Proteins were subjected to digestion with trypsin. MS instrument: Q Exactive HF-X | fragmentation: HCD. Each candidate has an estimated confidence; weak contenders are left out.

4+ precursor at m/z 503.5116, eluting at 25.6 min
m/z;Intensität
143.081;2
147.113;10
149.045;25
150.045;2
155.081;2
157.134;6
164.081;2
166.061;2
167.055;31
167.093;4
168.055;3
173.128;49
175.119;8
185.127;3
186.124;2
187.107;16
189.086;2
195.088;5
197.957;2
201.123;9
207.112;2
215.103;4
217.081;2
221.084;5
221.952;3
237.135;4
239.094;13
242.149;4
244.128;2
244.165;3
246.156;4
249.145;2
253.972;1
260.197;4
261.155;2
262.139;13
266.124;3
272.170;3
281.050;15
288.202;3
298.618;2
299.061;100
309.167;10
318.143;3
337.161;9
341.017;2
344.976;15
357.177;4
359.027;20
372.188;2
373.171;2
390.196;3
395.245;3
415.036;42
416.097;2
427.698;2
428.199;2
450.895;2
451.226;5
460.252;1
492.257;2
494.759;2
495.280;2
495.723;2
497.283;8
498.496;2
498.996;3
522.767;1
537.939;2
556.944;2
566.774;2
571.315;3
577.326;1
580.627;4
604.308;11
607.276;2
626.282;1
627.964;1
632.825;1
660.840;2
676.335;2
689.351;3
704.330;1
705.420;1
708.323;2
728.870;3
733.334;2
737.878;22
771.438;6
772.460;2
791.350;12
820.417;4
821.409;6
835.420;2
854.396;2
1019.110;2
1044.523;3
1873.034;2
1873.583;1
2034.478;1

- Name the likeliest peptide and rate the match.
  SLAAGHPGYISHDKETSIK
Chance of being right: 99%

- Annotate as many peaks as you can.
  147.11 is y1 | 260.20 is y2 | 577.33 is y5 | 705.42 is y6 | 1044.52 is y9 | 522.77 is y9^2 | 660.84 is y11^2 | 689.35 is y12^2 | 737.88 is y13^2 | 492.26 is y13^3 | 537.94 is y14^3 | 556.94 is y15^3 | 580.63 is y16^3 | 604.31 is y17^3 | 201.12 is b2 | 728.87 is y13-H2O^2 | 173.13 is a2 | 244.17 is a3 | 266.12 is internal AGH | 318.14 is internal PGY | 337.16 is internal AAGH | 373.17 is internal DKE

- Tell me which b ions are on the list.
  b2.